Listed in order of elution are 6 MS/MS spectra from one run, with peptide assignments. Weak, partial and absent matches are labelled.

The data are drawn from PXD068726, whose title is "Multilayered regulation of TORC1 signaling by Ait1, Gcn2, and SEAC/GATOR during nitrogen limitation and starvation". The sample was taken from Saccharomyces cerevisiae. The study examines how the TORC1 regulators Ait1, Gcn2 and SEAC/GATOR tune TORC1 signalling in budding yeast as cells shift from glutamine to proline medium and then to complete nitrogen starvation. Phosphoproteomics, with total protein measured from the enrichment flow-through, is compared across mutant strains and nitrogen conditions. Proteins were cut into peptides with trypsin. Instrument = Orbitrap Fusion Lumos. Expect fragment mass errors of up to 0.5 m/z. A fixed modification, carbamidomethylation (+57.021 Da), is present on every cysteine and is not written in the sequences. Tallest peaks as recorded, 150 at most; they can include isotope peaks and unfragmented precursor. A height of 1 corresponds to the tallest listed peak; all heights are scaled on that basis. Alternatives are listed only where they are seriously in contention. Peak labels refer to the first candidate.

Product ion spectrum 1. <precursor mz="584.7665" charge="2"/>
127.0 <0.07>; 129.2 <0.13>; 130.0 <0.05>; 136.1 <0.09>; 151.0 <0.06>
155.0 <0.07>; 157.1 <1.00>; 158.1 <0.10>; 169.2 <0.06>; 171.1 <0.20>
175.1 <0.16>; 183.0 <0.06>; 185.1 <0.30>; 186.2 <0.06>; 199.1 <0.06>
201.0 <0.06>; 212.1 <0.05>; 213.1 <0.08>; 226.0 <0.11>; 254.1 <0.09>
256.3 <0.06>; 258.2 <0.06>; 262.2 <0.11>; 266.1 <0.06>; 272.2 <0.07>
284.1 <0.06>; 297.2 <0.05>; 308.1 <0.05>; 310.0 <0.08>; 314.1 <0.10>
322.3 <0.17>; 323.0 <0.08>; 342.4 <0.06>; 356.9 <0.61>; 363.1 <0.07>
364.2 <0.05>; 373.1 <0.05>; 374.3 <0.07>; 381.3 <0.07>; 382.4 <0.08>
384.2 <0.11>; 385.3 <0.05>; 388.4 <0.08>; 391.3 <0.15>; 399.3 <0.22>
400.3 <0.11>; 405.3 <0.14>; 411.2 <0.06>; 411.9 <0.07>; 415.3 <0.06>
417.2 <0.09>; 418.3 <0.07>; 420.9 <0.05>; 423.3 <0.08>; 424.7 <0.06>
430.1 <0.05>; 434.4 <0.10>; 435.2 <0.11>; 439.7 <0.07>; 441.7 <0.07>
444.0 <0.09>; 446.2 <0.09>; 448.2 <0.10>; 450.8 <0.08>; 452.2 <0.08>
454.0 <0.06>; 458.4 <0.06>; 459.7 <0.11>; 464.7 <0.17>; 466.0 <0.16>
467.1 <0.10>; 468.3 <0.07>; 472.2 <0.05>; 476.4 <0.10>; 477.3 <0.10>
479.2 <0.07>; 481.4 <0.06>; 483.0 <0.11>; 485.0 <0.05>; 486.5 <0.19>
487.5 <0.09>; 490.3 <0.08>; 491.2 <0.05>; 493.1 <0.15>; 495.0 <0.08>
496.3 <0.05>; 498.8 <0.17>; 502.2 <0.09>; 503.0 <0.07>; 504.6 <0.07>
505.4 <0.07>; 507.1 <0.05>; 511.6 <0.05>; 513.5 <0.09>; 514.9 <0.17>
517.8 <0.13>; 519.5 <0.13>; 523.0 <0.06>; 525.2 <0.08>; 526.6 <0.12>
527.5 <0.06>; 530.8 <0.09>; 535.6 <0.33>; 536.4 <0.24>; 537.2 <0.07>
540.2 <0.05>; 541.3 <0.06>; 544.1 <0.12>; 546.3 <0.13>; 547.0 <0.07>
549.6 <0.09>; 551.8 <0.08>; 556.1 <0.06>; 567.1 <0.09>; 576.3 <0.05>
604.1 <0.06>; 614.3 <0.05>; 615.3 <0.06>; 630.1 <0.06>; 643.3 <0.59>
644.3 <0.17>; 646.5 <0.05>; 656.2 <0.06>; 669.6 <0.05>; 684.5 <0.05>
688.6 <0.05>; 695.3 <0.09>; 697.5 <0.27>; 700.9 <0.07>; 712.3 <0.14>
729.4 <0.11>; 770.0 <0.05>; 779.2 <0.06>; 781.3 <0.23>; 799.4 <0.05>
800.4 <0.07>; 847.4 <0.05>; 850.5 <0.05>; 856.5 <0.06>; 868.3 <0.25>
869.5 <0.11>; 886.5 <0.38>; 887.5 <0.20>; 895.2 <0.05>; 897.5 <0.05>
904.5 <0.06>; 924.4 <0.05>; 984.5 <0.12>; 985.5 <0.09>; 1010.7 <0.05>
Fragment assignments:
ion	m/z
y(1)+	175.1
y(2)+	262.2
y(3)+	399.3
y(4)+	546.3
y(5)+	643.3
y(5)++	322.3
y(8)+	984.5
b(2)+	185.1
b(3)+	272.2
y(6)-H3PO4+	712.3
y(6)-H3PO4++	356.9
y(7)-H3PO4+	799.4
y(8)-H3PO4+	886.5
b(3)-H2O+	254.1
b(6)-H3PO4+	525.2
a(2)+	157.1
prec-H3PO4++	535.6
y(5)+ isotope	644.3
y(8)-H3PO4+ isotope	887.5
y(8)+ isotope	985.5
First choice: AISSS(ph)PFHSR (high)

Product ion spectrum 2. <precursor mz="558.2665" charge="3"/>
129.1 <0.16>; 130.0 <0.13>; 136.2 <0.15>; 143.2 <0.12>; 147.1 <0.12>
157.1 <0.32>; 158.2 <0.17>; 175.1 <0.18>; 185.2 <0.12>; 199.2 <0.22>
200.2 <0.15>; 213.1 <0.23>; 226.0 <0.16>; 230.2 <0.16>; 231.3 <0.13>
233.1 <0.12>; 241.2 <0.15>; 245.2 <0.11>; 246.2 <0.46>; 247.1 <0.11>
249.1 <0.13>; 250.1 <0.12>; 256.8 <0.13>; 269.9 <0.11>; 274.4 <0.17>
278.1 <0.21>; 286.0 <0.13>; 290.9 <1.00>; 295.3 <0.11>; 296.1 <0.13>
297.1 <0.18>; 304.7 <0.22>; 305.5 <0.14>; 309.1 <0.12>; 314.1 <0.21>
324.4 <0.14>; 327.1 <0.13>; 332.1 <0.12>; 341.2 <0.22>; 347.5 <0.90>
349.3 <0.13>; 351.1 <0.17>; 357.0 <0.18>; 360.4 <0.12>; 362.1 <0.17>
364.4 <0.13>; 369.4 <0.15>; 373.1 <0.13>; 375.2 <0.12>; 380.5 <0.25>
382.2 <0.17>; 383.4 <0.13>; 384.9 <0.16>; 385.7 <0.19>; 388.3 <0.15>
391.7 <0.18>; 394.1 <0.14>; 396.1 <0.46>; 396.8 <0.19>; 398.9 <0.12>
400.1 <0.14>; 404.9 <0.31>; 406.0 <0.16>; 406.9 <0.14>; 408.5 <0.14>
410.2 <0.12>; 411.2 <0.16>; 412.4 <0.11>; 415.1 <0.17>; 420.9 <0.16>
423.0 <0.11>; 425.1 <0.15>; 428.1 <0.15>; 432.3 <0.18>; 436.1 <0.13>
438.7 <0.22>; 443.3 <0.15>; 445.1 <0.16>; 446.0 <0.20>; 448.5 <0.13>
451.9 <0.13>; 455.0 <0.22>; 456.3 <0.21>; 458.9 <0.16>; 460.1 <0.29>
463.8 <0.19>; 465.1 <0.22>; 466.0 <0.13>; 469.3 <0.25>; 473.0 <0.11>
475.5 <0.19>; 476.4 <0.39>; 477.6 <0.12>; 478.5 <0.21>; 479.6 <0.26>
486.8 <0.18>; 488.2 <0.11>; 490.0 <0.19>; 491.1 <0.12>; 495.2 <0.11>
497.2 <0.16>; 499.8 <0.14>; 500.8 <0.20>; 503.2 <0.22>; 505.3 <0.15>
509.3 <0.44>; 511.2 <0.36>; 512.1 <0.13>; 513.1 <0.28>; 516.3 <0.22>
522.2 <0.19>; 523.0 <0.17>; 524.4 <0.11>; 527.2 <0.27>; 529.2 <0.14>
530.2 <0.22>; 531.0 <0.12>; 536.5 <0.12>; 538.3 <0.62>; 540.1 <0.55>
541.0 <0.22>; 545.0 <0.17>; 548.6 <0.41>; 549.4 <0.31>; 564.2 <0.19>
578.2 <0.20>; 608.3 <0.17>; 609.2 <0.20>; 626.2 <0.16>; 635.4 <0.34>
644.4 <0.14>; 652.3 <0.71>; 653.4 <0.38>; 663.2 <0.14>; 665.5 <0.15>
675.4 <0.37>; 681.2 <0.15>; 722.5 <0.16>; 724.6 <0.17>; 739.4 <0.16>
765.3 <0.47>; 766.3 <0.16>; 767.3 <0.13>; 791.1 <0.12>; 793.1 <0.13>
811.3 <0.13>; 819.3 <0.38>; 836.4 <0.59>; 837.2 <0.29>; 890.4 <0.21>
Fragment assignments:
ion	m/z
y(1)+	175.1
y(2)+	246.2
y(3)+	375.2
y(4)+	538.3
y(5)+	652.3
y(6)+	765.3
y(7)+	836.4
b(4)+	460.1
b(9)++	511.2
y(1)-H2O+	157.1
y(5)+ isotope	653.4
y(6)+ isotope	766.3
First choice: ESSRS(ph)PIALNYEAR (low); ES(ph)SRSPIALNYEAR (very low); ESS(ph)RSPIALNYEAR (very low)

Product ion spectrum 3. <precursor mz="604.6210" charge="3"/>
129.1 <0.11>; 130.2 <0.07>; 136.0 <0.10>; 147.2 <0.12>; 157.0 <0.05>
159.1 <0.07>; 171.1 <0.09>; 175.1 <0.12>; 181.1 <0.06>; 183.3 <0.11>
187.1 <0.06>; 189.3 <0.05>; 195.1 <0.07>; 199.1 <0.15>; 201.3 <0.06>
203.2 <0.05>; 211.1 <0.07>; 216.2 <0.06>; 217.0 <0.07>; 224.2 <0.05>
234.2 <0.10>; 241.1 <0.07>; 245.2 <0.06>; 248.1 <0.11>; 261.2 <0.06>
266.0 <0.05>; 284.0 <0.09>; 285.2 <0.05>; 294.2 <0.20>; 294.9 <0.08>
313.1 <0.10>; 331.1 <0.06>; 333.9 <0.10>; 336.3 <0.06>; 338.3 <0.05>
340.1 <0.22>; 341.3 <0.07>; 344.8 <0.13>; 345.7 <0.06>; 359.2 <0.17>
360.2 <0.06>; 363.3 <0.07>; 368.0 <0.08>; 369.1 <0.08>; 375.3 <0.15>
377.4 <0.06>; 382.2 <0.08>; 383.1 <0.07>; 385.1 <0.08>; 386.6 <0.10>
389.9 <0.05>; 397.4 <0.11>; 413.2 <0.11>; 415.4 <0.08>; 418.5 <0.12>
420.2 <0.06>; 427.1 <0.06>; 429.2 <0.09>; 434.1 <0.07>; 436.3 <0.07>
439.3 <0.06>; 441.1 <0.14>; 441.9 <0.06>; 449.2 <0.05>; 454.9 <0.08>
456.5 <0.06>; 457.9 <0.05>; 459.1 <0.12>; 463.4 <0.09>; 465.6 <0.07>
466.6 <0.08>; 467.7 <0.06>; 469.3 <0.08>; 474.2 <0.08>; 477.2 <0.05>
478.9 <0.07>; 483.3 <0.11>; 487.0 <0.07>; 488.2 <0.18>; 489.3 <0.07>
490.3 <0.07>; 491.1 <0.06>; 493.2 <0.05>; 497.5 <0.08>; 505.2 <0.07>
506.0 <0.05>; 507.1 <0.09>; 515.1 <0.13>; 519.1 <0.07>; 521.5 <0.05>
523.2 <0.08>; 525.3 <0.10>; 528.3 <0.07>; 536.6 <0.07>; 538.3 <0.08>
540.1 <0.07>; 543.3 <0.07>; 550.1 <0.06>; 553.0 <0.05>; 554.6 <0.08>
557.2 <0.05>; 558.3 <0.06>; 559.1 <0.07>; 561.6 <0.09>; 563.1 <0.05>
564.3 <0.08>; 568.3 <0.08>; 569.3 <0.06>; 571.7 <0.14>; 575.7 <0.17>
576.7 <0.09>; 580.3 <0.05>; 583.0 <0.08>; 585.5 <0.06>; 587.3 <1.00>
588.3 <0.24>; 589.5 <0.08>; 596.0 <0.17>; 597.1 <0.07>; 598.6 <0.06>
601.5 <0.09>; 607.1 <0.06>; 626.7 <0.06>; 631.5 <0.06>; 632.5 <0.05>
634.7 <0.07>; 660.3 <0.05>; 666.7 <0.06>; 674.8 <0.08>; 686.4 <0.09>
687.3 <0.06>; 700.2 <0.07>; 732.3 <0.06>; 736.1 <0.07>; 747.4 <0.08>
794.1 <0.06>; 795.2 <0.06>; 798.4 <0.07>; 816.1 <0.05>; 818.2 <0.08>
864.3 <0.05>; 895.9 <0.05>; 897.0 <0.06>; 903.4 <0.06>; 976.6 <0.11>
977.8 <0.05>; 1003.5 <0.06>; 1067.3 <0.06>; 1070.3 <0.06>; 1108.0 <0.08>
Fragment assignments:
ion	m/z
y(1)+	147.2
y(2)+	248.1
y(5)+	587.3
y(5)++	294.2
y(6)+	686.4
y(9)+	1003.5
b(2)+	217.0
y(1)-H2O+	129.1
y(3)-H2O+	359.2
b(2)-H2O+	199.1
b(4)-H2O+	413.2
y(3)-H2O+ isotope	360.2
y(5)+ isotope	588.3
First choice: ESITNS(ph)PTSEVPIETK (low); ESITNSPTS(ph)EVPIETK (very low); ESITNSPT(ph)SEVPIETK (very low)

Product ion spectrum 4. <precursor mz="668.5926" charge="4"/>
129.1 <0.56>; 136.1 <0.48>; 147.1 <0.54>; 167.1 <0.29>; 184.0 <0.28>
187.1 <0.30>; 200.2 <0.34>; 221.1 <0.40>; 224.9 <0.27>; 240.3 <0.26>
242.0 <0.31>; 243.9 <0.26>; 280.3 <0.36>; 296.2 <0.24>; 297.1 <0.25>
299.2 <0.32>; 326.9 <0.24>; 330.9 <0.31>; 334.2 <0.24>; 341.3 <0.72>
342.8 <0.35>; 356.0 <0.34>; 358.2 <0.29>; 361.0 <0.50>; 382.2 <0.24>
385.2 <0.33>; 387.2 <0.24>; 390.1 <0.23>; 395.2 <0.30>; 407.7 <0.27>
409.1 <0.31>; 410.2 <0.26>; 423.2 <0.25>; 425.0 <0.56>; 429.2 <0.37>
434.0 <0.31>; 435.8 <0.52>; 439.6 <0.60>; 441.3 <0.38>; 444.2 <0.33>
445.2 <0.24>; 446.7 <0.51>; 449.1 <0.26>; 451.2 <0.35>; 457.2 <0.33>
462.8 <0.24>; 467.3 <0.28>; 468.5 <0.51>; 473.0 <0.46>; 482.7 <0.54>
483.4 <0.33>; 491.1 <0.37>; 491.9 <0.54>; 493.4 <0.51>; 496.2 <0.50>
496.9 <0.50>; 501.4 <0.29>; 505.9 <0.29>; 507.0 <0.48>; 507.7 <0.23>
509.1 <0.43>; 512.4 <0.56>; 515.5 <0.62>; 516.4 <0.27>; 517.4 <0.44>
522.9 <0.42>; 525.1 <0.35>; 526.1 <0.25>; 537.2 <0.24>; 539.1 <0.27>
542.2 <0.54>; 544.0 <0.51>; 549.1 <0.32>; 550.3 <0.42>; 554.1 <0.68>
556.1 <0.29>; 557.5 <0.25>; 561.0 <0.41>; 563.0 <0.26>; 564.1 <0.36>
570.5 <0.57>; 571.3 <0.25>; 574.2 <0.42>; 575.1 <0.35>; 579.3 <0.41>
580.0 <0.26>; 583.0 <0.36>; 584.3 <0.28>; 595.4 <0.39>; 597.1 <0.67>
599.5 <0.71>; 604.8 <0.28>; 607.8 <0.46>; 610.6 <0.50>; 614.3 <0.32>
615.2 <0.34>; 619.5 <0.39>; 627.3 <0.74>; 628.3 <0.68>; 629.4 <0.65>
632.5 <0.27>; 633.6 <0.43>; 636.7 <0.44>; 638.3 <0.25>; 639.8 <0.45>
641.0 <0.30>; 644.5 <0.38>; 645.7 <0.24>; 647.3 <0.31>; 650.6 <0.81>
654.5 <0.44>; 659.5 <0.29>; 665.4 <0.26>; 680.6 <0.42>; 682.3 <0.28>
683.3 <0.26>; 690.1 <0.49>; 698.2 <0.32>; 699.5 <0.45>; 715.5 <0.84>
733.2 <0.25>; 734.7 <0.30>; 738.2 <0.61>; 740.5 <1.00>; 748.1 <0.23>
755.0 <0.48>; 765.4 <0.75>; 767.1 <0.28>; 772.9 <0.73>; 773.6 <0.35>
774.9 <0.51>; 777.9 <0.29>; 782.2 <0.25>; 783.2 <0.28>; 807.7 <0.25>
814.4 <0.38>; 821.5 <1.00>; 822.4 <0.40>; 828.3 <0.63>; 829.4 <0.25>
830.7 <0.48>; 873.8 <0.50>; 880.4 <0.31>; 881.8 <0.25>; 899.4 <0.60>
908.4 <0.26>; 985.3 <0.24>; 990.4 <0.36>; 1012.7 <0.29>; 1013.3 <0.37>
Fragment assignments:
ion	m/z
y(1)+	147.1
y(6)+	628.3
y(7)+	715.5
y(7)++	358.2
y(9)+	899.4
b(5)+	627.3
b(6)+	740.5
prec-H3PO4++++	644.5
immonium Y	136.1
First choice: DREILLHNGPYS(ph)PSLALSHGLSSK (low); DREILLHNGPY(ph)SPSLALSHGLSSK (low); DREILLHNGPYSPS(ph)LALSHGLSSK (very low)

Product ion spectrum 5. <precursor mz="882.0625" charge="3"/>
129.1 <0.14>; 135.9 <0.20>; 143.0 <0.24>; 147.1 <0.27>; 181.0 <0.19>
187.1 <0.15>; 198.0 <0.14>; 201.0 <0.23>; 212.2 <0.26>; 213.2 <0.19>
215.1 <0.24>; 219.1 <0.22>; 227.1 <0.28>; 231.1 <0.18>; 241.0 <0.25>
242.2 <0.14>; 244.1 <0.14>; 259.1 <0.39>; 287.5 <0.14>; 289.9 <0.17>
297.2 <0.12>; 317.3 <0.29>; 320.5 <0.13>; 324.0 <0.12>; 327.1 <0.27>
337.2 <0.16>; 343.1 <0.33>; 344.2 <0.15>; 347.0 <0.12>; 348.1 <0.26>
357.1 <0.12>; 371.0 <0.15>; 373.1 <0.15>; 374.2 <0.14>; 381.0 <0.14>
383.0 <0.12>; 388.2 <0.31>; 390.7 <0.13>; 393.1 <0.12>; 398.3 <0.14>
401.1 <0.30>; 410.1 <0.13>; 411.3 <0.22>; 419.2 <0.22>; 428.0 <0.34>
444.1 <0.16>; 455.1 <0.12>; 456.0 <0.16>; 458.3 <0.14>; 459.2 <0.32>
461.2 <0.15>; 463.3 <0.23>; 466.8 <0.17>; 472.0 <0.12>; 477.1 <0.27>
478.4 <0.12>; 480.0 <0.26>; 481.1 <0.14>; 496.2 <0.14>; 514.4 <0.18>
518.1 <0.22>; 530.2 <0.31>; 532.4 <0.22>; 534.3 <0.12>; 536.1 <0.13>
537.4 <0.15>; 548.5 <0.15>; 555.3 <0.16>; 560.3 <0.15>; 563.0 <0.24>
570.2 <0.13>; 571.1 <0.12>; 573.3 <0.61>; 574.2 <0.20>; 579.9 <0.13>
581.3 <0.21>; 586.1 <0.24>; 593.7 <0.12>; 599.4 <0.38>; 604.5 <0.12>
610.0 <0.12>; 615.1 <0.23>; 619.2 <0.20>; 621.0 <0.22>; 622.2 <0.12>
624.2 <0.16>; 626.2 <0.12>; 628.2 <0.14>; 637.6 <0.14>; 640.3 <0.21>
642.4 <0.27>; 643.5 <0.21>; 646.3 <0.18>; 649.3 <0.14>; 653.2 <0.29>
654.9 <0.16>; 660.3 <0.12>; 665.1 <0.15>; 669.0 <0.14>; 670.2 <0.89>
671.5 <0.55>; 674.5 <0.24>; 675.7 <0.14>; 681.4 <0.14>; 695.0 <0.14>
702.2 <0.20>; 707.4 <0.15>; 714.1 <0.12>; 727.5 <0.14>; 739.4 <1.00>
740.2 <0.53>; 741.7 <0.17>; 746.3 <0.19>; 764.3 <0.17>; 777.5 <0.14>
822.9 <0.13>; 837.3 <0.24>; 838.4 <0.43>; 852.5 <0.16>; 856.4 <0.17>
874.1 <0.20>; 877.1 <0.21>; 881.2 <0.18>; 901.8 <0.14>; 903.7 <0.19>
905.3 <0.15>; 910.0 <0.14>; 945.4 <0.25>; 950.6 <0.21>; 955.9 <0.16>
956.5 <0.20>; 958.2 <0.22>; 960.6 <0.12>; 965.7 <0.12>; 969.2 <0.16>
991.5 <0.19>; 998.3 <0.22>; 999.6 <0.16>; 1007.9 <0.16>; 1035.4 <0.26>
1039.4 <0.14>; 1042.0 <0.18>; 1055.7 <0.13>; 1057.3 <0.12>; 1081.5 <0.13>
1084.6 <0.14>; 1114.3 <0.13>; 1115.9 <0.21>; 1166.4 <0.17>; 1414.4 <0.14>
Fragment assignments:
ion	m/z
y(1)+	147.1
y(5)+	573.3
y(7)+	837.3
y(9)+	1081.5
y(21)++	1084.6
b(2)+	259.1
b(4)+	477.1
b(6)+	619.2
b(9)+	945.4
y(1)-H2O+	129.1
y(4)-H2O+	458.3
y(5)-H2O+	555.3
y(7)-H3PO4+	739.4
b(3)-H2O+	388.2
b(5)-H2O+	530.2
y(4)-NH3+ or b(4)-H2O+	459.2
y(5)+ isotope	574.2
First choice: EEFAAAPNDTSSGTNAMLPS(ph)PESLK (low); EEFAAAPNDTSSGTNAMLPSPES(ph)LK (very low)

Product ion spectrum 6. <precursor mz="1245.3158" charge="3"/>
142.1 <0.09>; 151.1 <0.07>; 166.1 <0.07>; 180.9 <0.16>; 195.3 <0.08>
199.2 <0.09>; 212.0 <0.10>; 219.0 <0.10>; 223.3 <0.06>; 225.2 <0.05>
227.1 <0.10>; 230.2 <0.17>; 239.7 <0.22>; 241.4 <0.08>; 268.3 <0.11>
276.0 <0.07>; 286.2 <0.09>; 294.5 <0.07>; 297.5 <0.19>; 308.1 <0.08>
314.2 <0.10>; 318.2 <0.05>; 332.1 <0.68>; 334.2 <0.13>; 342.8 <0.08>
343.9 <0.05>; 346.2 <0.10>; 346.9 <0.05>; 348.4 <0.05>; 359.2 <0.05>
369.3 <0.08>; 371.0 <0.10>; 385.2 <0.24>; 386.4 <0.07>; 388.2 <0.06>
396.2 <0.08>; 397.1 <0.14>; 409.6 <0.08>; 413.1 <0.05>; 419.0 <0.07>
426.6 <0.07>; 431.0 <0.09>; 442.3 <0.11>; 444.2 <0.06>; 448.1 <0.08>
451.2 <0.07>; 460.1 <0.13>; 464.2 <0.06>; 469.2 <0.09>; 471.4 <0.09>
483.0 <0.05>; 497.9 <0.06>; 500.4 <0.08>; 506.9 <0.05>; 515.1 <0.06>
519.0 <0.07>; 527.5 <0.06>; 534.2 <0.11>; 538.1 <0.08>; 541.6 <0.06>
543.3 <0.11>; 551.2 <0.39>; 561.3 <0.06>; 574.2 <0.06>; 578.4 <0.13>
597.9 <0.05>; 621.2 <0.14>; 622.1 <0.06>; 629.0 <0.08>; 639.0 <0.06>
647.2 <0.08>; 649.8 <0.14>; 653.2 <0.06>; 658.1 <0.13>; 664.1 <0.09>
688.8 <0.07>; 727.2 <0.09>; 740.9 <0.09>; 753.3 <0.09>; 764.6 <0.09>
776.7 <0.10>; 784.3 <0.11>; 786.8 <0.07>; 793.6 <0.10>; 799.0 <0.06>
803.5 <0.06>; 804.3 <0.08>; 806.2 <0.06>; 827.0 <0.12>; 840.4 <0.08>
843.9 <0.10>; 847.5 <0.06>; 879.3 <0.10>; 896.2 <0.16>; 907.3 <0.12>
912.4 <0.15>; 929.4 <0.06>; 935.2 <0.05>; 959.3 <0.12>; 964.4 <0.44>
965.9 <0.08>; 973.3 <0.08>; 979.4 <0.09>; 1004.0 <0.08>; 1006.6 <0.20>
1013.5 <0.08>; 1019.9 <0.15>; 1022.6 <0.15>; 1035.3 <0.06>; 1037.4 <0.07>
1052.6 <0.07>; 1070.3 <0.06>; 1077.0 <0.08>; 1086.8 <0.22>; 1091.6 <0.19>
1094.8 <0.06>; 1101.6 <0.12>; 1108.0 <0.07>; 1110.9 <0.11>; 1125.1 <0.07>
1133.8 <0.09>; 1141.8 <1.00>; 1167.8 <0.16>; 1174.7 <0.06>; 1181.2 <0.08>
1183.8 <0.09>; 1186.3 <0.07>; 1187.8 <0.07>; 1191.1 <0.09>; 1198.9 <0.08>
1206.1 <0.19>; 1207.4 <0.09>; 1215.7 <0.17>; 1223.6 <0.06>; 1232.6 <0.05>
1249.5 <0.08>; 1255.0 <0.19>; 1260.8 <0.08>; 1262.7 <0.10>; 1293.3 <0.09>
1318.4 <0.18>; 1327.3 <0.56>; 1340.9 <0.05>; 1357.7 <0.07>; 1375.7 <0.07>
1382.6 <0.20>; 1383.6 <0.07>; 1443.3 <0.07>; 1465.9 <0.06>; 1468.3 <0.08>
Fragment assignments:
ion	m/z
y(3)+	385.2
y(11)+	1260.8
y(12)+	1357.7
y(17)++	964.4
y(18)++	1013.5
y(20)++	1141.8
y(22)++	1255.0
b(2)+	219.0
b(3)+	332.1
b(4)+	460.1
b(5)+	561.3
y(4)-H2O+	534.2
y(5)-H3PO4+	551.2
b(3)-H2O+	314.2
b(4)-H2O+	442.3
b(5)-H2O+	543.3
b(8)-NH3+	840.4
First choice: M(ox)ALQTQPAQLQEPQEPLSTLRPVSNPTIPS(ph)PLR (high)